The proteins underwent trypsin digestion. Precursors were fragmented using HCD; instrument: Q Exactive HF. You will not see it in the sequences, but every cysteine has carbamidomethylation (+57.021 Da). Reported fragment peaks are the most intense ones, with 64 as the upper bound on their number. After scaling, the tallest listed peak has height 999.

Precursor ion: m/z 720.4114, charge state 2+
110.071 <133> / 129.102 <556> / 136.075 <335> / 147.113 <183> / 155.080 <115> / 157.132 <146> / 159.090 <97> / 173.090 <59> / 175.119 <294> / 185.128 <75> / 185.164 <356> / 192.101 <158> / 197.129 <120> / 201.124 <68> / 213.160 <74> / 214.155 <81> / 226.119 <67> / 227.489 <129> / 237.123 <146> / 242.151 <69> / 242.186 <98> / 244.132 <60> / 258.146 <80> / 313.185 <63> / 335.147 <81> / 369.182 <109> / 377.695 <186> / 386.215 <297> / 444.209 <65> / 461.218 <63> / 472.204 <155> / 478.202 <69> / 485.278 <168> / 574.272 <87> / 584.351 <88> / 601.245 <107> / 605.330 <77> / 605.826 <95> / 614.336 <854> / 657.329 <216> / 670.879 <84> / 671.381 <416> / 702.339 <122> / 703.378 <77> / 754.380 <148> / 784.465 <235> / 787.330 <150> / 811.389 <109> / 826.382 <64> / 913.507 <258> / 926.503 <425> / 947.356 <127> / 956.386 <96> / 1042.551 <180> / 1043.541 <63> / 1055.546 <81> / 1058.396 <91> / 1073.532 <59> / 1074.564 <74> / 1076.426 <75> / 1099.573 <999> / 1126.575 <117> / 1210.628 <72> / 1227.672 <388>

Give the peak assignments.
mz,ion
175.12,y1 +R
386.22,y3 +PN
485.28,y4 +V
584.35,y5 +V
671.38,y6 +S
784.47,y7 +I
913.51,y8 +E
1042.55,y9 +E
1099.57,y10 +G
1227.67,y11 +K
614.34,y11²⁺
670.88,y12²⁺ +I
213.16,b2 +VI
1210.63,y11-NH3
605.33,y11-H2O²⁺
605.83,y11-NH3²⁺
185.16,a2
197.13,int(VP)
201.12,int(IS)
242.19,int(IK)
444.21,int(KGEE)

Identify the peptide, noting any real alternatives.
{"VIKGEEISVVPNR": "firm"}